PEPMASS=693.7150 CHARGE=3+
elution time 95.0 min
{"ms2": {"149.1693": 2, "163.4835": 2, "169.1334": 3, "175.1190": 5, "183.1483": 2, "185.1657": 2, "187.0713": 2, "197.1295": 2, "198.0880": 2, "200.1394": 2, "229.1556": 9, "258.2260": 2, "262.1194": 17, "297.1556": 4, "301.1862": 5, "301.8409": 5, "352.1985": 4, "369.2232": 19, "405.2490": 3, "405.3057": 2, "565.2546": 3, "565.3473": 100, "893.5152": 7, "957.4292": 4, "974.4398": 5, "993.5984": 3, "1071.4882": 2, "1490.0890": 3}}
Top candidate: FNIDAINDAIVNTIPVPPR
Estimated confidence: probable
Other possibilities: n/a
Modifications: none | Mass error: +3.4 ppm | Share of listed intensity explained: 75% | Bonds covered: 6 of 18 | From protein: Eukaryotic translation initiation factor 2 subunit gamma (SMACR_00630, A0A8S8ZV65) | Order not fixed by the main ion series: F1-N2, I3-A9, I10-V11, N12-I14, P15-V16
Labelled peaks:
- PV-CO internal, 169.1334
- y1, 175.1190
- DA internal, 187.0713
- PV internal, 197.1295
- b2, 262.1194
- y3-NH3, 352.1985
- y3, 369.2232
- y5, 565.3473
- y8, 893.5152
- b9-NH3, 957.4292
- b9, 974.4398

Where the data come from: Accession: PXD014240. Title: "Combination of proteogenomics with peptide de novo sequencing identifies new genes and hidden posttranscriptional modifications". Organism(s): Sordaria macrospora. Sample details: strain: R19027 (wild type); genotype: wild type; genome: PRJNA391581; material: mycelium; time: 7 days; medium: BMM liquid medium; method: trypsin digestion, pH 8. Peptides were generated by digestion with trypsin.